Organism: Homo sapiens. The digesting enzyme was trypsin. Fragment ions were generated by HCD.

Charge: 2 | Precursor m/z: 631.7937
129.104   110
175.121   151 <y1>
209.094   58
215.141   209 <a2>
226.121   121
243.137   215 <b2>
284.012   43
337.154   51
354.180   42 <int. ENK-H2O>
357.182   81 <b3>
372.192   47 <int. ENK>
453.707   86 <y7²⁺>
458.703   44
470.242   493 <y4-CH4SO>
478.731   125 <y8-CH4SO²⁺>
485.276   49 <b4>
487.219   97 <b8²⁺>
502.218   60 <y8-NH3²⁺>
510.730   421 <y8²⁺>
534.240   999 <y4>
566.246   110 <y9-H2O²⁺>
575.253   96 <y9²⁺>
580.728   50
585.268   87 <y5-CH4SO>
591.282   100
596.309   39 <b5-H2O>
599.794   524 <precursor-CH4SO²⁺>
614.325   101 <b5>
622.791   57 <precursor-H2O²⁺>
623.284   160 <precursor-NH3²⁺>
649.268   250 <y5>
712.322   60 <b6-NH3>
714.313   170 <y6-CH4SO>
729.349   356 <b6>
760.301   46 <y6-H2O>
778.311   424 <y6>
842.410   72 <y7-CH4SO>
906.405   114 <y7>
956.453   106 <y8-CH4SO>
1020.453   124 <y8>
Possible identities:
1. LENKEDPM[+15.9949]DR, 99%
Molecular formula: C50H83N15O21S
Precursor mass error: +9.5 ppm
Bonds covered: 8 of 9
Protein: Transmembrane protein 200A (TMEM200A, Q86VY9)
Protein positions: 433-442
Order not fixed by the main ion series: P7-M8